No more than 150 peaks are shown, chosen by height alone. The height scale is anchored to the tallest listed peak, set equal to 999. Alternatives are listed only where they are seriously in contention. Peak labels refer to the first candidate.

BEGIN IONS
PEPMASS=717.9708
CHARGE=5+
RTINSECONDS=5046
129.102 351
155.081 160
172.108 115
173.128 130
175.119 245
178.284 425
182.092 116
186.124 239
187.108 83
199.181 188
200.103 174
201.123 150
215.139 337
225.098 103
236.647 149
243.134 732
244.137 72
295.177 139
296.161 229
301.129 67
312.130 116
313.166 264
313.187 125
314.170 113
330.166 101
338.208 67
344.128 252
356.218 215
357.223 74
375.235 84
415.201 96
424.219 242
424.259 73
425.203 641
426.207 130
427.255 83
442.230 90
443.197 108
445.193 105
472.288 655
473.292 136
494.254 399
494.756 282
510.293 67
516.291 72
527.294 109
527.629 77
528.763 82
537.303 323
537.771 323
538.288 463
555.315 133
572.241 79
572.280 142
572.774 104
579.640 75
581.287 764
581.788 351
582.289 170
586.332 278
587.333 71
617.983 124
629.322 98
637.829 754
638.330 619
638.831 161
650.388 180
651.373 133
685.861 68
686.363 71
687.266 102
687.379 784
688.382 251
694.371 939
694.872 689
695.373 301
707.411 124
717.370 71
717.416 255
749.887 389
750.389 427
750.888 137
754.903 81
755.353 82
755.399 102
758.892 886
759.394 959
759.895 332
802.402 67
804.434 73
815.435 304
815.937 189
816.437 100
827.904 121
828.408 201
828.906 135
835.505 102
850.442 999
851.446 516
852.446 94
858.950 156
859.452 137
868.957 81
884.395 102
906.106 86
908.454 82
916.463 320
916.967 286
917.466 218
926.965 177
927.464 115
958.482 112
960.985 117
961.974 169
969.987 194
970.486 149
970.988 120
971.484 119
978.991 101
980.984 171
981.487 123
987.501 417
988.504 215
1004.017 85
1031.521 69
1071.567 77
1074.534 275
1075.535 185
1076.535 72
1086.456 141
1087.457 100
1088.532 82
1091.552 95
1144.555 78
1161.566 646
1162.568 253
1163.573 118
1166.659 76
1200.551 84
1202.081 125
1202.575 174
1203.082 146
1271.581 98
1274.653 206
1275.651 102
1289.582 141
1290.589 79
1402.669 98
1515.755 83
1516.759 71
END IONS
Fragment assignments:
175.119 → y1 +R
375.235 → y3 +TV
472.288 → y4 +P
236.647 → y4++
586.332 → y5 +N
687.379 → y6 +T
850.442 → y7 +Y
987.501 → y8 +H
494.254 → y8++
1074.534 → y9 +S
537.771 → y9++
1161.566 → y10 +S
581.287 → y10++
1274.653 → y11 +L
637.829 → y11++
694.371 → y12++ +L
758.892 → y13++ +E
815.435 → y14++ +L
858.950 → y15++ +S
916.463 → y16++ +D
980.984 → y17++ +E
200.103 → b2 +QA
313.187 → b3 +L
442.230 → b4 +E
555.315 → b5 +L
978.991 → b17++
357.223 → y3-H2O
528.763 → y9-H2O++
572.280 → y10-H2O++
572.774 → y10-NH3++
685.861 → y12-NH3++
749.887 → y13-H2O++
182.092 → b2-H2O
295.177 → b3-H2O
296.161 → b3-NH3
424.219 → b4-H2O
425.203 → b4-NH3
537.303 → b5-H2O
538.288 → b5-NH3
650.388 → b6-H2O
651.373 → b6-NH3
707.411 → b7-H2O
835.505 → b8-H2O
754.903 → b13-H2O++
755.399 → b13-NH3++
804.434 → b14-H2O++
868.957 → b15-H2O++
926.965 → b16-NH3++
969.987 → b17-H2O++
172.108 → a2
173.128 → internal-SL-CO
186.124 → internal-GK
201.123 → internal-SL
215.139 → internal-LE-CO
225.098 → internal-SH
243.134 → internal-LE
301.129 → internal-HY
312.130 → internal-SSH
314.170 → internal-ALE
330.166 → internal-SLE
338.208 → internal-LEL-H2O
356.218 → internal-LEL
427.255 → internal-ALEL
445.193 → internal-EDSL
244.137 → internal-LE 13C
426.207 → b4-NH3 13C
473.292 → y4 13C
494.756 → y8++ 13C
581.788 → y10++ 13C
582.289 → y10++ 13C2
587.333 → y5 13C
638.330 → y11++ 13C
638.831 → y11++ 13C2
686.363 → y12-NH3++ 13C
688.382 → y6 13C
694.872 → y12++ 13C
695.373 → y12++ 13C2
750.389 → y13-H2O++ 13C
750.888 → y13-H2O++ 13C2
759.394 → y13++ 13C
759.895 → y13++ 13C2
815.937 → y14++ 13C
816.437 → y14++ 13C2
851.446 → y7 13C
852.446 → y7 13C2
859.452 → y15++ 13C
916.967 → y16++ 13C
917.466 → y16++ 13C2
927.464 → b16-NH3++ 13C
970.486 → b17-H2O++ 13C
970.988 → b17-H2O++ 13C2
971.484 → b17-H2O++ 13C3
981.487 → y17++ 13C
988.504 → y8 13C
1075.535 → y9 13C
1076.535 → y9 13C2
1162.568 → y10 13C
1163.573 → y10 13C2
1275.651 → y11 13C
Suggested sequence: QALELLGKWKPM[Oxidation]DVEDSLELLSSHYTNPTVR
Match probability: 85%
Also possible: QALELLGKW[Oxidation]KPMDVEDSLELLSSHYTNPTVR (10%)
The site of the modification is ambiguous.
Modifications: oxidation on M12; Molecular formula: C159H253N41O51S; Calculated mass: 3584.8185 Da; Matched intensity: 80%; Cleavages seen: 20 of 30; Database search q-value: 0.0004; Organism: Homo sapiens

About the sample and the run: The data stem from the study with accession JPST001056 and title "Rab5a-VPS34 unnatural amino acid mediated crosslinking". The biological material was derived from Homo sapiens. Protease used: trypsin. Instrument = Orbitrap Fusion Lumos.